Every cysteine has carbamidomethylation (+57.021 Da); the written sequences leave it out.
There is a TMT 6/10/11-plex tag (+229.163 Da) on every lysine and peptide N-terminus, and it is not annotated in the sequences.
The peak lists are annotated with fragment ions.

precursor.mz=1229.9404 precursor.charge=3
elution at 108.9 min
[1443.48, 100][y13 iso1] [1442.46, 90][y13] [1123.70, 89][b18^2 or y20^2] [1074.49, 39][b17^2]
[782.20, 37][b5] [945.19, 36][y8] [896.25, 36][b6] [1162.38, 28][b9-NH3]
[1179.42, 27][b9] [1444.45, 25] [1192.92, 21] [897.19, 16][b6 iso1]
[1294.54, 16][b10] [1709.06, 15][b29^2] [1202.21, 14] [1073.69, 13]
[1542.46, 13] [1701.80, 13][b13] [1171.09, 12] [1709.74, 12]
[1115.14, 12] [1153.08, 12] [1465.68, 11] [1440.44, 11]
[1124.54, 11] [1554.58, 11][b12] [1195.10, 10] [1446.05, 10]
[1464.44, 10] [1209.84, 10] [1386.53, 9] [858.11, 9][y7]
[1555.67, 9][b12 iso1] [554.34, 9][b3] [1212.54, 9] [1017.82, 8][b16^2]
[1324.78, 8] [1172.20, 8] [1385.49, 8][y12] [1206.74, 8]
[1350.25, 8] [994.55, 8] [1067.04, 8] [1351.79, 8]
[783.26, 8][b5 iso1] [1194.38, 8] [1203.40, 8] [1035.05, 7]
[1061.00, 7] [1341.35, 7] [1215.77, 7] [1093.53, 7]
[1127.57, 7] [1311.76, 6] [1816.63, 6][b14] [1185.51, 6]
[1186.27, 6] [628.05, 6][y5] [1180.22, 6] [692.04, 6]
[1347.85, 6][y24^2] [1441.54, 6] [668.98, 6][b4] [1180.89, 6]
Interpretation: NPLDINPSVDFLFDCGLVGPEDVSTEQDLPR (99%)
Modified residues: only the fixed ones; Mass error: +0.5 ppm; Explained intensity: 62%; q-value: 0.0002; Taxon: Mus musculus; Measured neutral mass: 3686.799 Da; Order not shown by the fragments: N1-L3, S8-V9, F11-L12, C15-G16, P20-V23, T25-E26, Q27-L29, P30-R31

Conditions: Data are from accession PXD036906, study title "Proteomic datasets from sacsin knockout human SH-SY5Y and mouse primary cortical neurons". Species: Mus musculus. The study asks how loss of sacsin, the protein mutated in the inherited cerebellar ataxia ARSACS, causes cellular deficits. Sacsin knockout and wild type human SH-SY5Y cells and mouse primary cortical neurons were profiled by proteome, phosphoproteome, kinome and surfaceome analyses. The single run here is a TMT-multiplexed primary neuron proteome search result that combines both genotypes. Protease: trypsin. Fragmentation = CID. Low-resolution MS/MS; allow 0.5 m/z on fragment masses.